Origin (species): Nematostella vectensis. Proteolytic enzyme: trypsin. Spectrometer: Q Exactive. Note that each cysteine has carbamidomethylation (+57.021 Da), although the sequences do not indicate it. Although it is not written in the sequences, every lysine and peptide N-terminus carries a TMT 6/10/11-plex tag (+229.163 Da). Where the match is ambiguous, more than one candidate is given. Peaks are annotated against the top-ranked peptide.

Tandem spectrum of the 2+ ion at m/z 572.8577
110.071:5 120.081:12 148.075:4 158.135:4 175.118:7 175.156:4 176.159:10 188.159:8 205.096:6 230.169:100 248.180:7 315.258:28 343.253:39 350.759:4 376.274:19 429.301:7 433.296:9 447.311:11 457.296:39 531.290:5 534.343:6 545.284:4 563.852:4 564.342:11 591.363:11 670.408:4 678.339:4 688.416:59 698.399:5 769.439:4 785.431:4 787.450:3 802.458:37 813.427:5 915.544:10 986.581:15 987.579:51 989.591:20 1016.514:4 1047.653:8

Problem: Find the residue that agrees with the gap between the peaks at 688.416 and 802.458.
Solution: Taking the difference yields 114.042, in agreement with asparagine (N), residue mass 114.043.

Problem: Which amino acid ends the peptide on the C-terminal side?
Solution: K, that is, lysine.

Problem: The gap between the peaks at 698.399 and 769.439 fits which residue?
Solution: The two peaks differ by 71.040; this matches alanine (A), residue mass 71.037.

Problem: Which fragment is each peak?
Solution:
- whole tag, 230.169
- y5+, 688.416
- b2+, 457.296
- b1+, 343.253
- y6+, 802.458
- a1+, 315.258
- y1+, 376.274
- p-NH3++, 564.342
- y2+, 447.311
- y4+, 591.363
- a2+, 429.301
- y3+, 534.343
- b5+, 698.399
- y6-NH3+, 785.431
- y5-H2O+, 670.408
- b6+, 769.439
- p-H2O++, 563.852

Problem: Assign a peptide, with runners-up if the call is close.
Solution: INPGSAK [0.99]

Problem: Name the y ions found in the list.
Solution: y1, y2, y3, y4, y5 and y6.

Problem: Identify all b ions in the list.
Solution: b1, b2, b5 and b6.